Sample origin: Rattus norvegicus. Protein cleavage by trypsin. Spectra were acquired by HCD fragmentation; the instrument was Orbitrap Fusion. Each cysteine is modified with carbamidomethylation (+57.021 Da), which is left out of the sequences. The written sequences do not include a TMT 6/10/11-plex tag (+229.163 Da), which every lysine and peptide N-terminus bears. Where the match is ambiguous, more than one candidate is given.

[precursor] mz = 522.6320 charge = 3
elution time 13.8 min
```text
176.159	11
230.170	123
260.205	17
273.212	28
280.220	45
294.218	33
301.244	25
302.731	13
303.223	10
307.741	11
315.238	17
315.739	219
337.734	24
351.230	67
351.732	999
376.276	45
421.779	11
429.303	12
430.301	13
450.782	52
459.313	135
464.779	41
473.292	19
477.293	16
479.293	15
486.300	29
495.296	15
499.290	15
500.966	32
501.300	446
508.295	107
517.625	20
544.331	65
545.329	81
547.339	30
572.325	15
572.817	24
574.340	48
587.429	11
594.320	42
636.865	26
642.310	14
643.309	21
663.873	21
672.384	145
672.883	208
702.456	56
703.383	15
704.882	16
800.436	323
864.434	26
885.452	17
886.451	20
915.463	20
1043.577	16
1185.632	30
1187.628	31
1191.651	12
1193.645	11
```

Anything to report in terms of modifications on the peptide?
Yes, report oxidation on M6.

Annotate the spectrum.
230.17 (tag ion), 294.22 (b1(2+)), 351.73 (b2(2+)), 376.28 (y1), 459.31 (y2-CH4SO), 464.78 (b4(2+)), 501.30 (prec-CH4SO(3+)), 574.34 (y3-CH4SO), 587.43 (b1), 702.46 (b2), 703.38 (y4-CH4SO), 800.44 (y5-CH4SO), 864.43 (y5), 915.46 (y6-CH4SO), 1043.58 (b5)

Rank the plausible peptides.
KDPEDM(ox)K (confident, 99%)